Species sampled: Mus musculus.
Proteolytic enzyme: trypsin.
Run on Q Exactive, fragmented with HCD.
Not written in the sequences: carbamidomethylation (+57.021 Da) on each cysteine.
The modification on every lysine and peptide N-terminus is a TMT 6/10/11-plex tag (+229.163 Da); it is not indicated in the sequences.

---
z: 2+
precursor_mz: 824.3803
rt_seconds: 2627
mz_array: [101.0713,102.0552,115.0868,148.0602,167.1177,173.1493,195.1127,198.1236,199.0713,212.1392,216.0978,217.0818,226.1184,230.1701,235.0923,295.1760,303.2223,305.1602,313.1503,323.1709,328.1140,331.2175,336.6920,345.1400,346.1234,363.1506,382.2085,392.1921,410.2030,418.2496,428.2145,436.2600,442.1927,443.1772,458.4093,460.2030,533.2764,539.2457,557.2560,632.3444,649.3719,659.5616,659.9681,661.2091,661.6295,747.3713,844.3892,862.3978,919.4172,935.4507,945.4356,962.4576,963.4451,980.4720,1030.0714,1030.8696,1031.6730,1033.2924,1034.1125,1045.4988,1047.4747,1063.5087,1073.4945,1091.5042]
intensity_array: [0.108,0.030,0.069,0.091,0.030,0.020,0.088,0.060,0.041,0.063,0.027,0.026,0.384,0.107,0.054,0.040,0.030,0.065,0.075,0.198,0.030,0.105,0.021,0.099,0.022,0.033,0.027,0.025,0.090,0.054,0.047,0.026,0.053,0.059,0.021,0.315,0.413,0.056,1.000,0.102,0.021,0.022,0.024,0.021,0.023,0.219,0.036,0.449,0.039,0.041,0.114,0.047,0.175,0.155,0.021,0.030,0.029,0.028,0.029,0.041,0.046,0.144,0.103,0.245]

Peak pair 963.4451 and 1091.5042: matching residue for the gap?
The peaks are 128.0591 apart, matching glutamine (Q) with residue mass 128.0586.

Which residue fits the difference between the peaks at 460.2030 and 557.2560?
Gap 97.0530: proline (P), residue mass 97.0528.

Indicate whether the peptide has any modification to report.
Reportable modification: yes; deamidation on N5.

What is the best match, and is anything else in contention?
TSDVN[+0.9840]DTQPPQSE
Confidence: 99%

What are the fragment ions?
imm. Q	101.0713
imm. E	102.0552
y1	148.0602
internal PP-CO	167.1177
internal PP	195.1127
internal QP-CO	198.1236
internal QS	216.0978
y2-H2O	217.0818
internal QP	226.1184
intact tag	230.1701
y2	235.0923
a1	303.2223
internal PQS	313.1503
internal QPP	323.1709
b1	331.2175
y3-H2O	345.1400
y3-NH3	346.1234
y3	363.1506
internal PPQS	410.2030
b2	418.2496
y4-H2O	442.1927
y4-NH3	443.1772
y4	460.2030
b3	533.2764
y5-H2O	539.2457
y5	557.2560
b4	632.3444
b5	747.3713
b6-H2O	844.3892
b6	862.3978
a7	935.4507
b7-H2O	945.4356
b7	963.4451
a8	1063.5087
b8-H2O	1073.4945
b8	1091.5042

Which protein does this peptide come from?
Myosin-10 (Myh10, Q61879), residues 1964 to 1976.

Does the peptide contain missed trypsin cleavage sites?
Missed sites: 0.

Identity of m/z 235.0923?
m/z 235.0923 is identified as y2, representing the last 2 residues (SE), charge 1+.

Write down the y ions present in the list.
y1, y2, y3, y4 and y5.